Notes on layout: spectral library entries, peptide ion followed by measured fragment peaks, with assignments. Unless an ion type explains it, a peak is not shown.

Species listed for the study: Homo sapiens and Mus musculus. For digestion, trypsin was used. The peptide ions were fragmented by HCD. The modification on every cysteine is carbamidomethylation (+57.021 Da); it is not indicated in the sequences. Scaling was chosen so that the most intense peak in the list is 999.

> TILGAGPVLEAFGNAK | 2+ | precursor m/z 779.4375
• 102.0555 95 [immonium E]
• 120.0811 547 [immonium F]
• 129.1025 154 [y1-H2O]
• 143.1179 96 [internal LG-CO]
• 147.1130 127 [y1]
• 171.1129 167 [internal LG]
• 185.1649 98 [internal VL-CO]
• 187.1443 999 [a2]
• 197.1286 187 [b2-H2O]
• 201.0873 80 [internal EA]
• 201.1235 83 [y2-NH3]
• 213.1599 87 [internal VL]
• 215.1391 643 [b2]
• 242.1498 99 [internal LGA]
• 254.1498 125 [internal GPV]
• 325.1873 116 [internal AGPV]
• 389.2146 123 [y4]
• 495.2936 80 [b6-H2O]
• 536.2841 146 [y5]
• 607.3209 190 [y6]
• 736.3622 187 [y7]
• 849.4463 194 [y8]
• 1045.5687 205 [y10]
• 1102.5894 240 [y11]
• 1230.6505 199 [y13]
• 1343.7317 110 [y14]
Match confidence: 99%

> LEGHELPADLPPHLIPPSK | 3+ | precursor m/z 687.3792
• 110.0717 280 [immonium H]
• 129.1024 388 [y1-H2O]
• 130.0864 238 [y1-NH3]
• 147.1128 352 [y1]
• 215.1390 222 [a2]
• 284.1230 197 [internal PAD]
• 300.1540 156 [b3]
• 324.1296 181 [internal EGH]
• 331.1976 150 [y3]
• 396.2420 118 [y7²⁺]
• 428.2501 999 [y4]
• 437.2144 177 [b4]
• 444.7687 117 [y8²⁺]
• 445.2592 146 [internal LPPH]
• 493.2954 466 [y9²⁺]
• 558.3403 309 [internal PPHLI]
• 566.2567 300 [b5]
• 679.3404 440 [b6]
• 888.5307 238 [y8]
• 962.4526 415 [b9]
• 985.5874 180 [y9]
• 1075.5342 287 [b10]
Match confidence: 99%